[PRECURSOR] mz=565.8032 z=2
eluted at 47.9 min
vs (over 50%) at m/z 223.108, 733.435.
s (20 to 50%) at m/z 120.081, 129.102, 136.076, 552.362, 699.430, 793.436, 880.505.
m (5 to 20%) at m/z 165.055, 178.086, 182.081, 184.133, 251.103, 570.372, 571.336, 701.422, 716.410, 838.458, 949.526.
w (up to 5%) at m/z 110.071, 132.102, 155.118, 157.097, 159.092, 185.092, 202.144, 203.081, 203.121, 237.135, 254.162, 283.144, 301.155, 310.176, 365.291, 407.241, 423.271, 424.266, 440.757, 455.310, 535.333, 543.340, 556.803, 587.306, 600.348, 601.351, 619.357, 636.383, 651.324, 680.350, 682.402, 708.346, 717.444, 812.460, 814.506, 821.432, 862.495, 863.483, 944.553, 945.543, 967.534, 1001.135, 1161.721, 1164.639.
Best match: SYFPRGLKY
Chance of being right: 99%
Calculated monoisotopic mass: 1129.5920 Da; Error: -0.2 ppm; Cleavages seen: 7 of 8; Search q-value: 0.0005; From protein: Macrophage-capping protein (CAPG, P40121); Location: 108-116; Species: Homo sapiens; Order not fixed by the main ion series: S1-Y2
Assigned peaks: Imm-F (120.081) | Imm-Y (136.076) | y1 (182.081) | a2 (223.108) | b2 (251.103) | PR internal (254.162) | y2 (310.176) | PRGL internal (424.266) | y7(2+) (440.757) | RGLK internal (455.310) | PRGLK internal (552.362) | prec-H2O(2+) (556.803) | y5-NH3 (619.357) | y5 (636.383) | b5 (651.324) | a6 (680.350) | b6 (708.346) | y6-NH3 (716.410) | y6 (733.435) | a7 (793.436) | b7 (821.432) | y7-NH3 (863.483) | y7 (880.505) | b8 (949.526)

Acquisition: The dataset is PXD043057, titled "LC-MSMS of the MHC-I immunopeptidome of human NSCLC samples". The sample material stems from Homo sapiens. Sample conditions: material: lung tumor tissue; clinical group: non-small cell lung carcinoma; extract: MHC class I immunoprecipitation (W6/32), eluted peptides. Peptides analyzed as is, no protease digest. Source instrument: orbitrap.